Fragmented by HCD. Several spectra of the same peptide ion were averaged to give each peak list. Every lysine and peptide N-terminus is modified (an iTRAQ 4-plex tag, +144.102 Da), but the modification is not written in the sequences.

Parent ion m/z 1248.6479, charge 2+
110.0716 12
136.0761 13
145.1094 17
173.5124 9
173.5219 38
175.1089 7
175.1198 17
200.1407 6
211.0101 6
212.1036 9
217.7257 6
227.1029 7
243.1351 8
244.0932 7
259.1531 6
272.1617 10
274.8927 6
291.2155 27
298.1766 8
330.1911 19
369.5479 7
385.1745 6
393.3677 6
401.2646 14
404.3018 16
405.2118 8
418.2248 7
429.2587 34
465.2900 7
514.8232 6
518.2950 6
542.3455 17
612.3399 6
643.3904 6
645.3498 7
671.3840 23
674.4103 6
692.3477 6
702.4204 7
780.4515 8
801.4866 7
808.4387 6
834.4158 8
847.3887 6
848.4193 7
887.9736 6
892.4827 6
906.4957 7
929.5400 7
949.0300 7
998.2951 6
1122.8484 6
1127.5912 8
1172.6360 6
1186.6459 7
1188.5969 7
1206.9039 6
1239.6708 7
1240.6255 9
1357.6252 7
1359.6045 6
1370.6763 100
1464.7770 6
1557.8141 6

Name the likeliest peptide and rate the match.
1) NAVLEHMEELQEQVALLTER | 0.99

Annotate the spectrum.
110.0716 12 imm H
136.0761 13 ?
145.1094 17 cleaved tag
173.5124 9 ?
173.5219 38 ?
175.1089 7 ?
175.1198 17 y1
200.1407 6 ?
211.0101 6 ?
212.1036 9 ?
217.7257 6 ?
227.1029 7 ?
243.1351 8 ?
244.0932 7 ?
259.1531 6 b1
272.1617 10 ?
274.8927 6 ?
291.2155 27 ?
298.1766 8 ?
330.1911 19 b2
369.5479 7 ?
385.1745 6 ?
393.3677 6 ?
401.2646 14 a3
404.3018 16 ?
405.2118 8 y3
418.2248 7 ?
429.2587 34 b3
465.2900 7 ?
514.8232 6 ?
518.2950 6 y4
542.3455 17 b4
612.3399 6 ?
643.3904 6 a5
645.3498 7 ?
671.3840 23 b5
674.4103 6 ?
692.3477 6 ?
702.4204 7 y6
780.4515 8 a6
801.4866 7 y7
808.4387 6 b6
834.4158 8 ?
847.3887 6 ?
848.4193 7 b13^2
887.9736 6 ?
892.4827 6 ?
906.4957 7 ?
929.5400 7 y8
949.0300 7 ?
998.2951 6 ?
1122.8484 6 ?
1127.5912 8 ?
1172.6360 6 ?
1186.6459 7 y10
1188.5969 7 ?
1206.9039 6 ?
1239.6708 7 ?
1240.6255 9 ?
1357.6252 7 ?
1359.6045 6 ?
1370.6763 100 ?
1464.7770 6 ?
1557.8141 6 y13